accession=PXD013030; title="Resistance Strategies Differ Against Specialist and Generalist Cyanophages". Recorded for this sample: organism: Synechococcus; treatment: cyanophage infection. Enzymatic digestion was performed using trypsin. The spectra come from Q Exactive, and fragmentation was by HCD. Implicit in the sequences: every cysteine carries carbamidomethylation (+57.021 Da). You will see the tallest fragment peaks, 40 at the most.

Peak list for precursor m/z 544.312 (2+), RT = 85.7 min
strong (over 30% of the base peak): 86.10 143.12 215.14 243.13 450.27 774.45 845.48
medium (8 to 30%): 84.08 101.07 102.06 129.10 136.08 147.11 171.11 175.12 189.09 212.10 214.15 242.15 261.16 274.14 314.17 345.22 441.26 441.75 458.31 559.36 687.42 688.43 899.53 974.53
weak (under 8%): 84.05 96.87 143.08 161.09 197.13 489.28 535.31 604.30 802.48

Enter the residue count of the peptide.
10 residues long.

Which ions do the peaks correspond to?
* 84.05 = immonium E-H2O
* 86.10 = immonium L/I
* 101.07 = immonium Q
* 102.06 = immonium E
* 143.12 = internal AV-CO
* 171.11 = internal AV
* 175.12 = y1
* 215.14 = a2
* 243.13 = b2
* 314.17 = b3
* 345.22 = y3
* 458.31 = y4
* 535.31 = precursor-H2O^2
* 559.36 = y5
* 687.42 = y6
* 774.45 = y7
* 845.48 = y8
* 974.53 = y9

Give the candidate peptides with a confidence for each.
  LEASQTIAVR, probability 0.99

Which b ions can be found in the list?
b2 and b3.

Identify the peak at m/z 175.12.
What appears at m/z 175.12 is y1, namely the last residue (R), charge 1+.

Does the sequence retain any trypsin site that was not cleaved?
Missed sites: 0.

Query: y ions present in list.
y1, y3, y4, y5, y6, y7, y8 and y9.